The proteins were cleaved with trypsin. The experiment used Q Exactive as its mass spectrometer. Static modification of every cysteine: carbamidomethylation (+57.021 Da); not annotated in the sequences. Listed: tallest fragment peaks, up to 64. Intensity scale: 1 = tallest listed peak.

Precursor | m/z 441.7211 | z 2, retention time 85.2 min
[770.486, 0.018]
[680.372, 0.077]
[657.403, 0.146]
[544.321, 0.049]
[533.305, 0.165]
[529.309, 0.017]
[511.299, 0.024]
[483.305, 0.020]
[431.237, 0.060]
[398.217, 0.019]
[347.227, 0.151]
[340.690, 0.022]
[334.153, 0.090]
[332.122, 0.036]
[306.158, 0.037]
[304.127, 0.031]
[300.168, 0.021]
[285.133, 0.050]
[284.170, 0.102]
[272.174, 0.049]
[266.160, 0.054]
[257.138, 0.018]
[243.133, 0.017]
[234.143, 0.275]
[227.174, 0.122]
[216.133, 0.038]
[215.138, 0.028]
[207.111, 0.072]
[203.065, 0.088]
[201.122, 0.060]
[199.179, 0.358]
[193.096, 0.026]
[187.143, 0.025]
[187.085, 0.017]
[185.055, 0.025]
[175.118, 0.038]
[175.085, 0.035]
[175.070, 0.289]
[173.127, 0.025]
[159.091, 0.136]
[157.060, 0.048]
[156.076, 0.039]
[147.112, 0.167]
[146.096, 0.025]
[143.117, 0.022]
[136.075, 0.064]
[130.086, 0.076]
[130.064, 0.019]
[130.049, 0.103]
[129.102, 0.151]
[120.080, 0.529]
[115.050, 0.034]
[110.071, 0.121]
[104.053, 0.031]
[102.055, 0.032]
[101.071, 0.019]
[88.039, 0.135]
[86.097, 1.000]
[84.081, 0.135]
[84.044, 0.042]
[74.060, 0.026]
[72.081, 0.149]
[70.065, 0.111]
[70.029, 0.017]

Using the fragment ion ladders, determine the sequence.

Precursor neutral mass is 881.428 Da (m/z 441.7211, charge state 2+).

y series from the C-terminal end, starting value H2O + H+ (19.018):
y1 147.112: +128.094 = K
y2 234.143: +87.031 = S
y3 347.227: +113.084 = L/I
y4 533.305: +186.078 = W
y5 680.372: +147.067 = F
From the last y ion to the intact peptide (MH+): 202.06 = tentatively A + M, or D + S, order unknown

Reading, N- to C-terminus: <202.06>FWLSK (unresolved stretches are given as masses). L is written for L/I.

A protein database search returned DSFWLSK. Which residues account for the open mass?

Gap 202.06 -> DS (202.059)
Its calculated mass is 881.428 Da, and the precursor gives 881.428.

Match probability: 99%
Peaks accounted for: 86.097 = imm L/I, 120.080 = imm F, 175.070 = a2, 234.143 = y2, 147.112 = y1, 533.305 = y4, 347.227 = y3, 129.102 = y1-H2O, 159.091 = imm W, 84.081 = imm K-NH3, 88.039 = a1, 334.153 = int FW, 203.065 = b2, 680.372 = y5, 130.086 = y1-NH3, 201.122 = int LS, 272.174 = int WL-CO, 216.133 = y2-H2O, 306.158 = int FW-CO, 332.122 = b3-H2O, 173.127 = int LS-CO, 185.055 = b2-H2O, 340.690 = y5++, 300.168 = int WL